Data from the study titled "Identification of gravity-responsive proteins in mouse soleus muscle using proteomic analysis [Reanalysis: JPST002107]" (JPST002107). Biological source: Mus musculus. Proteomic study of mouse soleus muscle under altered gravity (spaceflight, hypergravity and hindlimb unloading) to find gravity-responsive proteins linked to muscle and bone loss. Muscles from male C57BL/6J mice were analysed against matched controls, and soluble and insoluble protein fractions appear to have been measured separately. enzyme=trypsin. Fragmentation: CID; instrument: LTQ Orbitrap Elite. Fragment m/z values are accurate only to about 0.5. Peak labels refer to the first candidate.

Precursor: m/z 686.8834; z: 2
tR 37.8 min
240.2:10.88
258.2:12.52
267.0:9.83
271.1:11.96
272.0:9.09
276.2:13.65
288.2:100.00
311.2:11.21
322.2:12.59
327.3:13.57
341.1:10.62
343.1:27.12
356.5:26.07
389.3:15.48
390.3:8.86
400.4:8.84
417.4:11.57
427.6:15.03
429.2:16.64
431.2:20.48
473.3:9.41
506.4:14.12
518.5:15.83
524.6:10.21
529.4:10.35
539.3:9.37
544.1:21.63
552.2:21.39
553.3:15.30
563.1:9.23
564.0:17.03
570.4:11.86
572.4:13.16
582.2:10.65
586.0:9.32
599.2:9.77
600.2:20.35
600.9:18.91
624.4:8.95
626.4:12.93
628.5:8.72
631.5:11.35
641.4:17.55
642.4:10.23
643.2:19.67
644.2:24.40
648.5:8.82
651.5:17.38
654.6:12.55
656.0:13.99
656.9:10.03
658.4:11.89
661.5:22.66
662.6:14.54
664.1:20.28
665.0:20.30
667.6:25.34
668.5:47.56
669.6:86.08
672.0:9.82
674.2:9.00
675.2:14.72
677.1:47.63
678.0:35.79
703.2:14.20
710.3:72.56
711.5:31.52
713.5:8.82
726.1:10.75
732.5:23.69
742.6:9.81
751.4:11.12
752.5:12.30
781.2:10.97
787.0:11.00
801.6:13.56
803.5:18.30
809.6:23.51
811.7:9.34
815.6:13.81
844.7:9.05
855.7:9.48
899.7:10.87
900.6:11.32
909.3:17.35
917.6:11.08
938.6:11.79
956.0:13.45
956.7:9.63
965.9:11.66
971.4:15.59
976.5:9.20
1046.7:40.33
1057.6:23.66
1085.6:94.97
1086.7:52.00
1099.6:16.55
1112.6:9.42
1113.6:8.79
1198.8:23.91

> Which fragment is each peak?
288.2 (y2), 327.3 (b3), 417.4 (y3), 570.4 (b5), 624.4 (b6-NH3), 631.5 (y5), 641.4 (b6), 651.5 (y11++), 732.5 (y6), 803.5 (y7), 917.6 (y8), 938.6 (b9-H2O), 1046.7 (y9), 1085.6 (b10), 1086.7 (b10 M+1)

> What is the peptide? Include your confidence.
AVRENATLTELR - very high